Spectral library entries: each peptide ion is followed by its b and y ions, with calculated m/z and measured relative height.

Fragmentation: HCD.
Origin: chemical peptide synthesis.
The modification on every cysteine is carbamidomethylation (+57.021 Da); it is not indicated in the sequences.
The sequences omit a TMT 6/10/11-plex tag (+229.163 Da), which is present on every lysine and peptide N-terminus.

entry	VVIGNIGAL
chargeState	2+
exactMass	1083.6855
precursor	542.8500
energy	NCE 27
#m/z, abundance, Annotation
132.102, 0.180, y1
203.139, 0.190, y2
260.160, 0.090, y3
329.239, 0.010, b1
373.245, 0.050, y4
428.307, 0.080, b2
541.391, 0.130, b3
598.413, 0.070, b4
712.456, 1.000, b5
825.540, 0.290, b6
882.561, 0.310, b7
953.598, 0.120, b8

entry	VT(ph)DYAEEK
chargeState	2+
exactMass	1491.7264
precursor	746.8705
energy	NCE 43
#m/z, abundance, Annotation
329.239, 0.640, b1
376.276, 1.000, y1
505.318, 0.580, y2
625.280, 0.100, b3
634.361, 0.340, y3
705.398, 0.290, y4
868.461, 0.440, y5
983.488, 0.160, y6

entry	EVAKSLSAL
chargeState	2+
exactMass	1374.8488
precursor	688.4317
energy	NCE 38
#m/z, abundance, Annotation
132.102, 0.020, y1
203.139, 0.030, y2
290.171, 0.020, y3
359.213, 0.620, b1
443.792, 0.320, b4^2
458.281, 0.310, b2
487.308, 0.550, b5^2
529.318, 0.190, b3
543.850, 0.690, b6^2
587.366, 1.000, b7^2
622.884, 0.470, b8^2
847.545, 0.080, y6
886.576, 0.030, b4
918.582, 0.130, y7
973.608, 0.020, b5
1017.651, 0.150, y8

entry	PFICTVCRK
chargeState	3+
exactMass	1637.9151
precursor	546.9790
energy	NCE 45
#m/z, abundance, Annotation
266.692, 0.030, y2^2
327.223, 0.030, b1
376.276, 1.000, y1
474.291, 0.580, b2
587.375, 0.330, b3
747.406, 0.100, b4
848.454, 0.100, b5
892.524, 0.070, y5
1052.554, 0.160, y6
1107.553, 0.040, b7
1165.638, 0.050, y7
1312.707, 0.060, y8

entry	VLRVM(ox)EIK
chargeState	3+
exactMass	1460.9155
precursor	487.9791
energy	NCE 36
#m/z, abundance, Annotation
245.184, 0.020, y2^2
299.716, 0.400, b3^2
329.239, 0.300, b1
349.250, 0.040, b4^2
376.276, 1.000, y1
422.767, 0.020, b5^2
442.323, 0.230, b2
487.289, 0.140, b6^2
489.360, 0.800, y2
543.831, 0.060, b7^2
567.349, 0.120, y7^2
618.402, 0.460, y3
697.492, 0.030, b4
765.438, 0.030, y4
864.506, 0.040, y5

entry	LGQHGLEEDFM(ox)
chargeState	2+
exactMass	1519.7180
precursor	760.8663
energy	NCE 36
#m/z, abundance, Annotation
166.053, 0.410, y1
313.122, 0.220, y2
343.254, 0.070, b1
361.711, 1.000, b5^2
400.276, 0.090, b2
418.253, 0.250, b6^2
428.149, 0.010, y3
482.774, 0.330, b7^2
528.334, 0.390, b3
547.296, 0.150, b8^2
604.809, 0.450, b9^2
665.393, 0.180, b4
722.415, 0.140, b5
835.499, 0.060, b6
964.541, 0.040, b7
1093.584, 0.020, b8
1208.611, 0.030, b9

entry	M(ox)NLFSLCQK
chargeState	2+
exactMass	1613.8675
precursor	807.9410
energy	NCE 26
#m/z, abundance, Annotation
376.276, 0.444, y1
377.206, 0.444, b1
491.249, 0.222, b2
504.334, 0.370, y2
604.333, 0.444, b3
664.365, 0.629, y3
751.401, 0.407, b4
777.449, 0.519, y4
838.433, 0.185, b5
864.481, 1.000, y5
951.517, 0.222, b6
1011.549, 0.963, y6
1111.548, 0.111, b7
1124.634, 0.296, y7
1238.677, 0.667, y8

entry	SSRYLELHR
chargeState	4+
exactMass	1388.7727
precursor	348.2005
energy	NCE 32
#m/z, abundance, Annotation
156.593, 0.220, y2^2
175.119, 0.550, y1
213.135, 0.070, y3^2
280.671, 1.000, b3^2
312.178, 0.690, y2
317.202, 0.050, b1
362.203, 0.440, b4^2
404.234, 0.090, b2
418.745, 0.390, b5^2
425.262, 0.220, y3
483.266, 0.500, b6^2
537.296, 0.060, y8^2
539.808, 0.020, b7^2
554.305, 0.110, y4
560.335, 0.020, b3
667.389, 0.020, y5
723.399, 0.020, b4
830.452, 0.010, y6
836.483, 0.020, b5
965.525, 0.010, b6

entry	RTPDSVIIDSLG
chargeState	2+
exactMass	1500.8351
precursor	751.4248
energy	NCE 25
#m/z, abundance, Annotation
189.123, 0.030, y2
276.155, 0.010, y3
386.271, 0.010, b1
391.182, 0.020, y4
443.253, 0.030, b6^2
499.795, 0.120, b7^2
504.266, 0.020, y5
556.337, 0.210, b8^2
613.851, 1.000, b9^2
657.367, 0.550, b10^2
699.399, 0.120, b4
713.909, 0.680, b11^2
803.451, 0.020, y8
885.499, 0.020, b6
998.583, 0.050, b7
1111.667, 0.040, b8
1226.694, 0.030, b9